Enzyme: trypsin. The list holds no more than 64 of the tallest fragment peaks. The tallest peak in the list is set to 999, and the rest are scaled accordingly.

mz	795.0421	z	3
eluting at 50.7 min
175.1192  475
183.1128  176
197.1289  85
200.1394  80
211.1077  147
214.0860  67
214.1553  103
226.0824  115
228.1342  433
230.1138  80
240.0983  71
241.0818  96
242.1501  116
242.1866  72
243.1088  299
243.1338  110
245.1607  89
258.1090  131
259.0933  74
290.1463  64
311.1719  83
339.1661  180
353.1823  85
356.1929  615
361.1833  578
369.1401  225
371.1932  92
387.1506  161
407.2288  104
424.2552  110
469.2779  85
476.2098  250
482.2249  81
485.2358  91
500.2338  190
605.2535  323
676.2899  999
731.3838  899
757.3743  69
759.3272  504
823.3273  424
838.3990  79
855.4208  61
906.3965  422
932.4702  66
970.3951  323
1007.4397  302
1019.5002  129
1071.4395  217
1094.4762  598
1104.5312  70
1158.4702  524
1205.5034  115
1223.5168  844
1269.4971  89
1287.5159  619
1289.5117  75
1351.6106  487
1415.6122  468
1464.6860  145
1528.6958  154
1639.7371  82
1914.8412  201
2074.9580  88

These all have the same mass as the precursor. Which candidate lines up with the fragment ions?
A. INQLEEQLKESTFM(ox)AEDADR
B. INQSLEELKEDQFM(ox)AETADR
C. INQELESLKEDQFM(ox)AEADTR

Candidate A, INQLEEQLKESTFM(ox)AEDADR. Matching the b and y ions to the spectrum gives 18 for A, 5 for B and 4 for C.

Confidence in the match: secure
Marked peaks:
* 676.2899 = y6
* 1223.5168 = y11-CH4SO
* 1287.5159 = y11
* 356.1929 = b3
* 1094.4762 = y10-CH4SO
* 361.1833 = y3
* 1158.4702 = y10
* 759.3272 = y7-CH4SO
* 1351.6106 = y12-CH4SO
* 175.1192 = y1
* 1415.6122 = y12
* 228.1342 = b2
* 823.3273 = y7
* 906.3965 = y8-CH4SO
* 605.2535 = y5
* 970.3951 = y8
* 1007.4397 = y9-CH4SO
* 243.1088 = NQ internal
* 476.2098 = y4
* 369.1401 = EEQ-H2O internal
* 1071.4395 = y9
* 1914.8412 = y16
* 500.2338 = QLEE internal
* 339.1661 = b3-NH3
* 387.1506 = EEQ internal
* 1528.6958 = y13
* 211.1077 = b2-NH3
* 258.1090 = EQ internal
* 242.1501 = QL internal
* 243.1338 = LE internal
* 214.1553 = QL-CO internal
* 241.0818 = EE-H2O internal
* 371.1932 = QLE internal
* 485.2358 = NQLE internal
* 1269.4971 = y11-H2O
* 353.1823 = QLE-H2O internal
* 469.2779 = b4
* 1639.7371 = y14-NH3
* 230.1138 = EQ-CO internal
* 200.1394 = a2
* 838.3990 = b7-NH3
* 259.0933 = EE internal
* 242.1866 = LK internal
* 240.0983 = EQ-H2O internal
* 290.1463 = y2
* 855.4208 = b7